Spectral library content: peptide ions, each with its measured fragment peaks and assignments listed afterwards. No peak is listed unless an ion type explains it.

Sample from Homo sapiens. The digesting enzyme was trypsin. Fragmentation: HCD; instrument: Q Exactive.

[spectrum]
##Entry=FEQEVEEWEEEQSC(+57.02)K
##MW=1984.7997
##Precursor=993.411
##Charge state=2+
248.070, 20 "internal-SC(+57.02)"; 249.122, 30 "a2"; 258.108, 38 "internal-EQ"; 277.118, 22 "b2"; 357.177, 20 "internal-QEV"; 394.174, 24 "y3"; 405.175, 26 "b3"; 534.219, 29 "b4"; 633.275, 16 "b5"; 651.278, 21 "y5"
780.313, 25 "y6"; 846.342, 18 "y13-H2O^2+"; 909.357, 25 "y7"; 1095.433, 53 "y8"; 1224.460, 35 "y9"; 1353.521, 100 "y10"; 1452.593, 39 "y11"; 1581.618, 23 "y12"; 1692.657, 24 "y13-NH3"
Probability: 0.99